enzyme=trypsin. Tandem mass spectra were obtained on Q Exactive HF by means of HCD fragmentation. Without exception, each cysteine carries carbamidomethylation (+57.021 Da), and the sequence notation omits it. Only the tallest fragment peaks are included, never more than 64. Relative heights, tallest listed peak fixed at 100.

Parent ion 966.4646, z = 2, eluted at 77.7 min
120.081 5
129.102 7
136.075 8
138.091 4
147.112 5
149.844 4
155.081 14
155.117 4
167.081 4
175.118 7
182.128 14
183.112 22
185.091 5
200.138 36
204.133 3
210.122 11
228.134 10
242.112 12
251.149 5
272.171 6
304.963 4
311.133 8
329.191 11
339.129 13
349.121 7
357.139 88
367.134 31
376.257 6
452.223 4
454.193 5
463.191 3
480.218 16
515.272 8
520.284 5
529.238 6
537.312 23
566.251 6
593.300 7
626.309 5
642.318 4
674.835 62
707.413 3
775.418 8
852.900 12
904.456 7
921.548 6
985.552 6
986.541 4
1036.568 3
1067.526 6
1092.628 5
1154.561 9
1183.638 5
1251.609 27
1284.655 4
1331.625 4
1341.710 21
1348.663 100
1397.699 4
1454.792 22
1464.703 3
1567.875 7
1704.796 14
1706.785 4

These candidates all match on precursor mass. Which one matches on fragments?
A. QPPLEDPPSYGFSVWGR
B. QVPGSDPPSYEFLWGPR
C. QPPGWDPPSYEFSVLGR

The answer is B, QVPGSDPPSYEFLWGPR.

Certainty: 99%
Fragment annotation: {"imm F": 120.081, "imm Y": 136.075, "int. PG": 155.081, "int. PS-18": 167.081, "y1": 175.118, "int. PS": 185.091, "a2": 200.138, "b2-18": 210.122, "b2": 228.134, "int. PGS": 242.112, "y2": 272.171, "y3": 329.191, "int. PGSD": 357.139, "int. PGSDP": 454.193, "y4": 515.272, "b6-18": 566.251, "y10^2": 626.309, "y11^2": 674.835, "y6": 775.418, "y15^2": 852.900, "y7": 904.456, "y8": 1067.526, "y9": 1154.561, "y10": 1251.609, "y11-17": 1331.625, "y11": 1348.663, "y15": 1704.796}